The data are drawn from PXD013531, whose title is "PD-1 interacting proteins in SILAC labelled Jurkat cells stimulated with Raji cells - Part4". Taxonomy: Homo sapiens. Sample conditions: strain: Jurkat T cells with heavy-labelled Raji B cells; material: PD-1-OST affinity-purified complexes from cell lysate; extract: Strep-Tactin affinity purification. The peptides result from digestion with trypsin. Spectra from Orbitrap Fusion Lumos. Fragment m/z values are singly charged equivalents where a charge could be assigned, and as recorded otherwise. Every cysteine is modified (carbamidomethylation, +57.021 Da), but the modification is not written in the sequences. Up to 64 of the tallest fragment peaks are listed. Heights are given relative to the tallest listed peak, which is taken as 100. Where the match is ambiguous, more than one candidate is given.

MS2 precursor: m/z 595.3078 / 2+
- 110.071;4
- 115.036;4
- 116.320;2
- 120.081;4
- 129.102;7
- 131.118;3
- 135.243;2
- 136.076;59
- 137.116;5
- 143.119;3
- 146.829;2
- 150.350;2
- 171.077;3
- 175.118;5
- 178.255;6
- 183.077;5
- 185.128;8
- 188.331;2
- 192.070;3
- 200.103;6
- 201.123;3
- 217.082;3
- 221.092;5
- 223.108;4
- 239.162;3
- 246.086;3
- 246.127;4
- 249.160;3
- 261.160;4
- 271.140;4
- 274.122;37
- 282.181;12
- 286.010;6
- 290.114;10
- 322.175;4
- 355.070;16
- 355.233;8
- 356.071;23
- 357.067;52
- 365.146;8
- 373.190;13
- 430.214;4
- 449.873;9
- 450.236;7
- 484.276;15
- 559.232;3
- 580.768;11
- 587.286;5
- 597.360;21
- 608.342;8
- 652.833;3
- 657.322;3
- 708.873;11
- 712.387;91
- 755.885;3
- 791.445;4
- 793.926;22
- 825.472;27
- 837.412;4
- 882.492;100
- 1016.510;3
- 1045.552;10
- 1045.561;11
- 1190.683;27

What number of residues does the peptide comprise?
Residue count: 11.

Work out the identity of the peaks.
136.076 is Y immonium; 185.128 is y_1; 221.092 is internal YG; 290.114 is b_3-18; 355.233 is y_3; 365.146 is b_4; 484.276 is y_4; 597.360 is y_5; 712.387 is y_6; 825.472 is y_7; 882.492 is y_8; 1045.552 is y_9

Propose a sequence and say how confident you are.
GSYGLDLEAVR(+10)
ID confidence: 99%